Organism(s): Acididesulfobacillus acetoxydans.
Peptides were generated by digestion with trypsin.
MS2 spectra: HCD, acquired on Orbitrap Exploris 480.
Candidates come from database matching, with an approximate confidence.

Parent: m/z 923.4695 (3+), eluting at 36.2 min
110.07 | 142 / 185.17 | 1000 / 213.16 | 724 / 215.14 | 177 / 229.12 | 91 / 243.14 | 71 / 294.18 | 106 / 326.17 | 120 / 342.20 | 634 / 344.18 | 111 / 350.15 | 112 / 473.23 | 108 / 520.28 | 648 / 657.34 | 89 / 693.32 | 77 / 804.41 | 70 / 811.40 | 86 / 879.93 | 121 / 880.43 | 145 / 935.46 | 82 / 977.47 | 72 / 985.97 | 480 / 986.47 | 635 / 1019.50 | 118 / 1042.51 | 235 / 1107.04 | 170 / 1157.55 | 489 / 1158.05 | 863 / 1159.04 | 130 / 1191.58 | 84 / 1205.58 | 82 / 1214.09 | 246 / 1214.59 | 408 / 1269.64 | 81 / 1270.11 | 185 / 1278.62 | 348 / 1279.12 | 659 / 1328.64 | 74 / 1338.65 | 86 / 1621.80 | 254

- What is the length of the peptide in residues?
  It contains 23 residues.

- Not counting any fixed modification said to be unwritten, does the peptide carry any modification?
  Modifications to report: none.

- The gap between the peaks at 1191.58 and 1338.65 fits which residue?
  A residue mass of 147.07, that of phenylalanine (F), matches the observed gap of 147.07.

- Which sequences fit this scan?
  LVEITELPDHPWFTASQFHPEFK (prob. 99%)

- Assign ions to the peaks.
  294.18 y2; 520.28 y4; 657.34 y5; 804.41 y6; 1019.50 y8; 1191.58 y10; 1338.65 y11; 1621.80 y13; 811.40 y13²⁺; 879.93 y14²⁺; 985.97 y16²⁺; 1042.51 y17²⁺; 1107.04 y18²⁺; 1157.55 y19²⁺; 1214.09 y20²⁺; 1278.62 y21²⁺; 213.16 b2; 342.20 b3; 1205.58 y20-NH3²⁺; 1270.11 y21-NH3²⁺; 185.17 a2; 215.14 internal IT; 229.12 internal VE; 243.14 internal EI; 326.17 internal LPD; 344.18 internal EIT; 350.15 internal PDH; 473.23 internal EITE; 110.07 immonium H; 880.43 y14²⁺ 13C; 986.47 y16²⁺ 13C; 1158.05 y19²⁺ 13C; 1214.59 y20²⁺ 13C; 1279.12 y21²⁺ 13C